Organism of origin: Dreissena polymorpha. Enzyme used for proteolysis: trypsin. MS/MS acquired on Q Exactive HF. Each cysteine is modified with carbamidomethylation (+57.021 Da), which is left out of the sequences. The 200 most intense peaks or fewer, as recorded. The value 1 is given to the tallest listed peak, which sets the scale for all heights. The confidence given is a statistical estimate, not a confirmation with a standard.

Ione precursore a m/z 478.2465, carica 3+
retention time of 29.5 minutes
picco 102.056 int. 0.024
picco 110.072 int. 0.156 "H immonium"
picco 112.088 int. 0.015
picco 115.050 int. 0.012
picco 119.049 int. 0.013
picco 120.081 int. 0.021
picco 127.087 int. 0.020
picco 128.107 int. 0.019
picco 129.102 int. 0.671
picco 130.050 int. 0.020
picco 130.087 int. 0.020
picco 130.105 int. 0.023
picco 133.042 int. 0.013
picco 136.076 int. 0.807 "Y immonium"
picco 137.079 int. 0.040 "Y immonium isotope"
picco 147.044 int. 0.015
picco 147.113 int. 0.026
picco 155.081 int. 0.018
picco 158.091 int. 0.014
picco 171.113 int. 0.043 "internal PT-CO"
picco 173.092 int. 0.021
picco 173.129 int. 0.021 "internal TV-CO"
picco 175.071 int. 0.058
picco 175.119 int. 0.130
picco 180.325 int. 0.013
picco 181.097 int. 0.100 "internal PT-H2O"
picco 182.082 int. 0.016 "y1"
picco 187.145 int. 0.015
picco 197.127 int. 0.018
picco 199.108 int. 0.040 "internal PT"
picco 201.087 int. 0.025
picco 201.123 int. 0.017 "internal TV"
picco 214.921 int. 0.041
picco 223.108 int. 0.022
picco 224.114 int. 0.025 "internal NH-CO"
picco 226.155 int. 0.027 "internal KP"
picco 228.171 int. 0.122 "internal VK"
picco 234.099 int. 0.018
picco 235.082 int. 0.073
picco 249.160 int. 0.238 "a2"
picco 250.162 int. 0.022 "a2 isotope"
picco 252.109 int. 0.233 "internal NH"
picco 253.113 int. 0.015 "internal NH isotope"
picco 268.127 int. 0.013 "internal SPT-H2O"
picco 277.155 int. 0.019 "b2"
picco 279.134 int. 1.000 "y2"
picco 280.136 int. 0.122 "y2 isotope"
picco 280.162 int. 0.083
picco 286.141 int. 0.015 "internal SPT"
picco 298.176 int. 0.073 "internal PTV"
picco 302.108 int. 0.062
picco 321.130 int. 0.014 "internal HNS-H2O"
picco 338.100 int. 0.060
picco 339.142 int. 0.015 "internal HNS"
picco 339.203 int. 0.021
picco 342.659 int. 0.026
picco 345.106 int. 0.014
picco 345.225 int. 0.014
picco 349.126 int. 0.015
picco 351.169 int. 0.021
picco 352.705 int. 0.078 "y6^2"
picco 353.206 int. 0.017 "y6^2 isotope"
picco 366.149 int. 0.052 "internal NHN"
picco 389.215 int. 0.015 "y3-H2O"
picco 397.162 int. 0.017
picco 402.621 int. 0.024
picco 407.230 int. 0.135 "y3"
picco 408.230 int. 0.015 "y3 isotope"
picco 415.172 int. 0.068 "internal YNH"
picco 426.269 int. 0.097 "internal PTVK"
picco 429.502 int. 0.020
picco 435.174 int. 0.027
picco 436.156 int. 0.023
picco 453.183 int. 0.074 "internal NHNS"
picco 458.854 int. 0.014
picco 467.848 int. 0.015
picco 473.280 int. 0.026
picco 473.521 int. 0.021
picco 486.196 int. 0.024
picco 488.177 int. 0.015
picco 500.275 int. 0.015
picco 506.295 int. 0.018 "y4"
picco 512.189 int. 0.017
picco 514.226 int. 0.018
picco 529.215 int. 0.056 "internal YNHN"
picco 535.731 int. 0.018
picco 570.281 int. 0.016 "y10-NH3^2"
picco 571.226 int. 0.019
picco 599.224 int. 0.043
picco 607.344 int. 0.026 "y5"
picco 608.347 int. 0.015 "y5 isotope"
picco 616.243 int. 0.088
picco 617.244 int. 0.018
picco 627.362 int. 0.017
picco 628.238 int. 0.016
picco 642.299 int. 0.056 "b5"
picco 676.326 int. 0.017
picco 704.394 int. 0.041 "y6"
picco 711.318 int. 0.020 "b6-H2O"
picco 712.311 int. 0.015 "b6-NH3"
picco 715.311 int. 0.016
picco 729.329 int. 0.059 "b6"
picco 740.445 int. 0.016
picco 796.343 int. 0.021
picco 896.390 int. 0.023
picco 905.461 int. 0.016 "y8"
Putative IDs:
  LYNHNSPTVKPY | 99%
Modifications: none | Elemental formula: C66H97N17O19 | Calculated mass: 1431.7147 Da | Share of listed intensity explained: 64% | Bonds covered: 9 of 11 | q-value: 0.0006 | Protein match: Uncharacterized protein (DPMN_087769, A0A9D4QWG8) | Precursor neutral mass: 1431.718 Da